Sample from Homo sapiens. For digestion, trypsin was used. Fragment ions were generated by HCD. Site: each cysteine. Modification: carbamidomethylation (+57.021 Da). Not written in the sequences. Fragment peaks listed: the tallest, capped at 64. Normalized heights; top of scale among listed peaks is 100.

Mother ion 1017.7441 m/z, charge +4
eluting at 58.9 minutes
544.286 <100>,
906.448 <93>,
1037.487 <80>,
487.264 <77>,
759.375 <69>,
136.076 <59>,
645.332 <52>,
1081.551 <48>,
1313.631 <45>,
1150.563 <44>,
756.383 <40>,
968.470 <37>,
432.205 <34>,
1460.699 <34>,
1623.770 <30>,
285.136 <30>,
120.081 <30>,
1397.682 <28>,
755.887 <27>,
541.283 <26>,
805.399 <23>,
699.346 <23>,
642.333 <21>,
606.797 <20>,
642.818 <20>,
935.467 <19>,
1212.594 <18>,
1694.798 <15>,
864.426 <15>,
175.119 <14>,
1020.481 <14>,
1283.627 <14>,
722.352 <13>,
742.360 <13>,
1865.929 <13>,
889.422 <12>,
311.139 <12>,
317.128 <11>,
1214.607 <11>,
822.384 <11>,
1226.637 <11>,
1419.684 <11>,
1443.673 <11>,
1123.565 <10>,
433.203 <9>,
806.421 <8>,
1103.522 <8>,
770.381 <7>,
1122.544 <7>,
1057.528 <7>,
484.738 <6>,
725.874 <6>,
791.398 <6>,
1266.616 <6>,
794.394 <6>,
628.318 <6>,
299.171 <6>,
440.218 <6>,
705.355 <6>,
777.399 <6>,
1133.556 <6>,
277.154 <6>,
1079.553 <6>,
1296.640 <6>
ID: FHFPIYYLMANLAAADFFAGLAYFYLMFNTGPNTR [near certain, 99%]
Elemental formula: C198H271N43O47S2
Monoisotopic mass: 4066.9579 Da
Share of listed intensity explained: 86%
From protein: Lysophosphatidic acid receptor 1 (LPAR1, Q92633)
Organism: Homo sapiens
Observed mass: 4066.947 Da
Stretches of unproven order: F1-H2, P4-I5, A14-L21, P32-T34
Identified fragments: 120.08 = imm. F; 136.08 = imm. Y; 175.12 = y1; 277.15 = internal IY; 285.14 = b2; 299.17 = internal ANL; 311.14 = internal YF; 317.13 = internal MAN; 432.21 = b3; 440.22 = internal IYY; 484.74 = b7++; 487.26 = y4; 541.28 = b8++; 544.29 = y5; 606.80 = b9++; 642.33 = b5; 645.33 = y6; 699.35 = b11++; 722.35 = y12-NH3++; 742.36 = y7-NH3; 755.89 = b12++; 756.38 = b12++ iso1; 759.38 = y7; 791.40 = b13++; 805.40 = b6; 889.42 = y8-NH3; 906.45 = y8; 968.47 = b7; 1037.49 = y9; 1081.55 = b8; 1122.54 = b20-NH3++; 1133.56 = y10-NH3; 1150.56 = y10; 1212.59 = b9; 1214.61 = b22-NH3++; 1283.63 = b10; 1313.63 = y11; 1397.68 = b11; 1419.68 = y26-H2O++; 1443.67 = y12-NH3; 1460.70 = y12; 1623.77 = y13; 1694.80 = y14